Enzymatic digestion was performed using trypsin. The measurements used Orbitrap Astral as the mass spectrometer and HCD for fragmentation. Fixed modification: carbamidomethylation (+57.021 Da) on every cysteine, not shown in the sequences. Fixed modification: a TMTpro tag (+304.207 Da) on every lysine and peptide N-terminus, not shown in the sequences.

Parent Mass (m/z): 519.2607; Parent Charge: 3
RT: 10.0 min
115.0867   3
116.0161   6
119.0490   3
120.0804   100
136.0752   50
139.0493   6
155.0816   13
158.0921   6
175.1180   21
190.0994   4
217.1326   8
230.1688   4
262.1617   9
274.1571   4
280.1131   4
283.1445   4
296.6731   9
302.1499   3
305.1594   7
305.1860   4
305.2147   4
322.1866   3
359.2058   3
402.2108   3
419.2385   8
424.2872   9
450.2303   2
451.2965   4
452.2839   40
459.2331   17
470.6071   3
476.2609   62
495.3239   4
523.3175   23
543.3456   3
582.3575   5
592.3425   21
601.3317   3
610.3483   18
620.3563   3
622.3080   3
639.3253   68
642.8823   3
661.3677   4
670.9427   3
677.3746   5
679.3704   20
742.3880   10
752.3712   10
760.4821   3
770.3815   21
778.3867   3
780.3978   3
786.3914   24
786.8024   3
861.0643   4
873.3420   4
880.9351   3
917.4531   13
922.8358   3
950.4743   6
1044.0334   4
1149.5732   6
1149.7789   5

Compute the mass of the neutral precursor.
It is 1554.760 Da, since (m/z − 1.00728) × 3 gives that value.

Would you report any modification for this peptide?
No, none to report.

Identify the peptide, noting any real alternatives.
FASCFYGPFR (99%)

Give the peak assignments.
120.0804 immonium F, 136.0752 immonium Y, 155.0816 int(GP), 158.0921 y1-17, 175.1180 y1, 302.1499 int(GPF), 305.1594 y2-17, 305.2147 whole tag, 322.1866 y2, 402.2108 y3-17, 419.2385 y3, 424.2872 a1, 452.2839 b1, 459.2331 y4-17, 476.2609 y4, 495.3239 a2, 523.3175 b2, 582.3575 a3, 592.3425 b3-18, 610.3483 b3, 639.3253 y5, 742.3880 a4, 752.3712 b4-18, 770.3815 b4, 778.3867 precursor^2, 786.3914 y6, 917.4531 b5

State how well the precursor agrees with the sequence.
The computed m/z is 519.2611; the error is therefore -0.7 ppm.